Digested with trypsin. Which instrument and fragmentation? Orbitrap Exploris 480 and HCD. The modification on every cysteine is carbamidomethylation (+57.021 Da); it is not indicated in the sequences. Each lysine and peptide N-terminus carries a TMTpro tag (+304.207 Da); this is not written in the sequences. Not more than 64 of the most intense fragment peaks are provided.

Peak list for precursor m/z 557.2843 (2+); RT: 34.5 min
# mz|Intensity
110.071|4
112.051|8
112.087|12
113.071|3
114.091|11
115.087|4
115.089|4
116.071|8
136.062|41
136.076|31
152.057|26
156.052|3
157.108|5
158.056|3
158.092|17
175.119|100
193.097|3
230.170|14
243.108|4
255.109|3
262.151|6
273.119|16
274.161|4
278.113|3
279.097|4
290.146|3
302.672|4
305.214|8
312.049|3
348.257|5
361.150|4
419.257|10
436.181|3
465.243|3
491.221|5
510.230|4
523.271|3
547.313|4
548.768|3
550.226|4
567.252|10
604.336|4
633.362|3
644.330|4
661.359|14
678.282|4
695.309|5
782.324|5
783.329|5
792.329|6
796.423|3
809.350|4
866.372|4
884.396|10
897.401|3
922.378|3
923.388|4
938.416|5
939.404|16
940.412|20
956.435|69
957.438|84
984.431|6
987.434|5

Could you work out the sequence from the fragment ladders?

The precursor m/z of 557.2843 at charge 2+ translates to a neutral mass of 1112.554 Da.

The y-ion series, read from the C-terminus, with a start of 19.018 (water plus a proton):
y1 175.119: +156.101 = R
y2 290.146: +115.027 = D
y4 510.230: +220.084 = a gap that could be G + Y
y5 567.252: +57.022 = G
y6 695.309: +128.057 = Q
The last y ion falls 418.25 short of MH+, which corresponds to N with the terminal +304.21

From a start of one proton (1.007), the b ions read from the N-terminal end:
b1 419.257: +418.250 = N with the terminal +304.21
b2 547.313: +128.056 = Q
b3 604.336: +57.023 = G
b4 661.359: +57.023 = G
Remainder from the last b ion to MH+ minus water: 434.19 = a stretch that the mass alone does not identify

The complement of y 290.146 lies 163.06 from b 661.359: Y

Match: NQGGYDR, calculated mass 1112.554 Da.

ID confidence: 99%
Peaks accounted for:
| m/z | ion |
|---|---|
| 175.119 | y(1) |
| 136.076 | imm(Y) |
| 158.092 | y(1)-NH3 |
| 273.119 | y(2)-NH3 |
| 661.359 | b(4) |
| 112.087 | imm(R-NH3) |
| 419.257 | b(1) |
| 567.252 | y(5) |
| 305.214 | tag ion |
| 695.309 | y(6) |
| 157.108 | y(1)-H2O |
| 604.336 | b(3) |
| 678.282 | y(6)-NH3 |
| 510.230 | y(4) |
| 644.330 | b(4)-NH3 |
| 550.226 | y(5)-NH3 |
| 547.313 | b(2) |
| 243.108 | QGG internal |
| 548.768 | precursor-NH3²⁺ |
| 290.146 | y(2) |
| 436.181 | y(3)-NH3 |
| 633.362 | a(4) |
| 278.113 | GGY internal |